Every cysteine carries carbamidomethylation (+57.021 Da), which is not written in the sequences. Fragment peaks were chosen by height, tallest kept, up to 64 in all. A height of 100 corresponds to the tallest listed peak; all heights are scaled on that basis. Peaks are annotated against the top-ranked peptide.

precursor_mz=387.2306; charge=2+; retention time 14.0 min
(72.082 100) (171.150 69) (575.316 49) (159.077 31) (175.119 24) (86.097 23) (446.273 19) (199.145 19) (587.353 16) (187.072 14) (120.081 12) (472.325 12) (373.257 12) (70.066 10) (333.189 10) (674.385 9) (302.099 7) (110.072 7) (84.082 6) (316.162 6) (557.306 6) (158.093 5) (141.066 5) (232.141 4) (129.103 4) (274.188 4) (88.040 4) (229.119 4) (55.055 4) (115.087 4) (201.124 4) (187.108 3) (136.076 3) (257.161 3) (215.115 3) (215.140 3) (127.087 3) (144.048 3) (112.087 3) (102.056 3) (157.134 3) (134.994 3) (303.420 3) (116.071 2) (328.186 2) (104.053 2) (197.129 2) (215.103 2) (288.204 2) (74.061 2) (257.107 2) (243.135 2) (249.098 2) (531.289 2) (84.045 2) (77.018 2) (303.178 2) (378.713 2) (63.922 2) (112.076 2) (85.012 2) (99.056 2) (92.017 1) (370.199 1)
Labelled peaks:
immonium V 72.082
immonium T 74.061
immonium E-H2O 84.045
immonium L/I 86.097
immonium E 102.056
immonium R-NH3 112.087
internal TG-H2O 141.066
y1-NH3 158.093
internal TG 159.077
a2 171.150
y1 175.119
internal IT-H2O 197.129
b2 199.145
internal VE-CO 201.124
y2-NH3 215.115
internal IT 215.140
internal VE 229.119
y2 232.141
internal EI 243.135
y3-NH3 316.162
b3 328.186
y3 333.189
precursor-NH3^2 378.713
y4 446.273
y5-H2O 557.306
y5 575.316
y6 674.385
Putative peptide: VVEITGR [confident, 99%]
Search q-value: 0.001 | From protein: Transcription elongation factor GreA (greA, A0A0S4KWS3) | Protein positions: 73-79 | Species: Candidatus Nitrospira

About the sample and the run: Organism: Candidatus Nitrospira inopinata. Digestion: trypsin. Note that the data were acquired on Q Exactive HF with HCD fragmentation.